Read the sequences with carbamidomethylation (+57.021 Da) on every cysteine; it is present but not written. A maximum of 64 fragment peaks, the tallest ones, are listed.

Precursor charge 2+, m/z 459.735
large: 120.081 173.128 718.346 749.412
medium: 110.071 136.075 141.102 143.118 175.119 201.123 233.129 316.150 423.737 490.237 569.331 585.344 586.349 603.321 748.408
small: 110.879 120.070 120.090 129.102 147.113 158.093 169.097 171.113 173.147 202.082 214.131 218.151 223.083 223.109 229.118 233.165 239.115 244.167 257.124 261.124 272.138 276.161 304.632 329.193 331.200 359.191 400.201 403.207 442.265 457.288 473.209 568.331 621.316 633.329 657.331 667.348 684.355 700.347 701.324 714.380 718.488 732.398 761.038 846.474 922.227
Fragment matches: 173.13: a2 | 718.35: y6 | 490.24: y4 | 603.32: y5 | 201.12: b2 | 175.12: y1 | 316.15: b3 | 403.21: y3 | 473.21: y4-17 | 701.32: y6-17 | 158.09: y1-17 | 272.14: y2-17
Best candidate: SLDLSNNR, probability 0.98
PTMs: none; Monoisotopic mass: 917.4567 Da; Share of listed intensity explained: 37%; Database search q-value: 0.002; Taxon: Homo sapiens; Measured neutral mass: 917.455 Da; Order not fixed by the main ion series: S1-L2

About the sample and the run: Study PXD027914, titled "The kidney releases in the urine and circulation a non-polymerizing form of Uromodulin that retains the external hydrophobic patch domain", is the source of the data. The sample was taken from Homo sapiens. Recorded for this sample: material: urine; method: Orbitrap Exploris 480, FAIMS 3 compensation voltages, 180 min gradient. Proteolysis was carried out with trypsin. The fragmentation method was HCD.